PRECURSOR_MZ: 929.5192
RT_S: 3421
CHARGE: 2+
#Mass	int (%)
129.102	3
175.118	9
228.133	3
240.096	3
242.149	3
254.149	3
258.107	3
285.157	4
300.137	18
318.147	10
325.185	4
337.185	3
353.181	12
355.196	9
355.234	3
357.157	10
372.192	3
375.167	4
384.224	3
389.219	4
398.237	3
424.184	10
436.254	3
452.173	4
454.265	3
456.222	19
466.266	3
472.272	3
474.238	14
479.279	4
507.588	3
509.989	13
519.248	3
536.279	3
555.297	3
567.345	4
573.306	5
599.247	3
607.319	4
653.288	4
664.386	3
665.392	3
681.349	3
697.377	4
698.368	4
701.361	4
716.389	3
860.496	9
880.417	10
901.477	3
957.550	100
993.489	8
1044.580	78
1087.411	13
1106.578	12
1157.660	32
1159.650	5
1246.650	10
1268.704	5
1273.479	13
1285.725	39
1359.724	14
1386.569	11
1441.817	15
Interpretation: VSMVGVQLSPPVTFQLR
Estimated confidence: 0.99
Elemental formula: C84H140N22O23S
Calculated mass: 1857.0182 Da
Mass error: +3.0 ppm
Explained intensity: 63%
Protein's organism: Homo sapiens
Interpreted peaks:
957.550: y8+
1044.580: y9+
1285.725: y11+
1157.660: y10+
456.222: b5-H2O+
300.137: b3-H2O+
1441.817: y13+
474.238: b5+
318.147: b3+
175.118: y1+
860.496: y7+
573.306: b6+
1268.704: y11-NH3+
389.219: int. FQL
285.157: int. GVQ
479.279: y8++
375.167: int. SMVG
701.361: b7+
242.149: int. QL
228.133: int. VQ
555.297: b6-H2O+
398.237: int. GVQL
664.386: y5+
384.224: int. VGVQ
901.477: b9+

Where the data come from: The sample material stems from Homo sapiens. Ion dissociation was performed by HCD.